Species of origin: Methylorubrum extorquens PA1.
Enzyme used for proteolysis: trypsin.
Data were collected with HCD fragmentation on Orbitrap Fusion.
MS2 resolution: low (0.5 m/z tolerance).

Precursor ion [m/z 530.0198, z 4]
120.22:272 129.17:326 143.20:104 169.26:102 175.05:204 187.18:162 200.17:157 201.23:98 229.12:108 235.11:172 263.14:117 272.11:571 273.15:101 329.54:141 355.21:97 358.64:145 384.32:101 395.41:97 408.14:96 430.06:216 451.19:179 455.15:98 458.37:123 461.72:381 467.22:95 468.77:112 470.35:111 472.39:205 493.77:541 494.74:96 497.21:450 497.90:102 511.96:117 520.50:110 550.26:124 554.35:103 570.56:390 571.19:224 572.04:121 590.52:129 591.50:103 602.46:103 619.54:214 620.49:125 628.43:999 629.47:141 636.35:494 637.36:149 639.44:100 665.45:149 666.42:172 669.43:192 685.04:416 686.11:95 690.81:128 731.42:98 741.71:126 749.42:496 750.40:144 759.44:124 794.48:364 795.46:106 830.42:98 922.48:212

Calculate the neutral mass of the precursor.
2116.050 Da. Working: subtract the proton mass 1.00728 from the m/z, then multiply by 4.

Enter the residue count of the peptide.
A total of 18 residues.

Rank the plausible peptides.
KYGATDIIDFAKEDVFER
P(correct): 0.99

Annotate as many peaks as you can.
m/z 120.22: imm. F
m/z 175.05: y1
m/z 451.19: y3
m/z 461.72: y7 2+
m/z 497.21: y8 2+
m/z 550.26: y4
m/z 570.56: y9 2+
m/z 628.43: y10 2+
m/z 636.35: b6
m/z 637.36: b6 isotope
m/z 665.45: y5
m/z 685.04: y11 2+
m/z 731.42: b7-H2O
m/z 741.71: y12 2+
m/z 749.42: b7
m/z 750.40: b7 isotope
m/z 794.48: y6
m/z 795.46: y6 isotope
m/z 922.48: y7

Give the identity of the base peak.
The peak at m/z 628.43 is assigned to y10 2+, which represents the last 10 residues (DFAKEDVFER), charge 2+.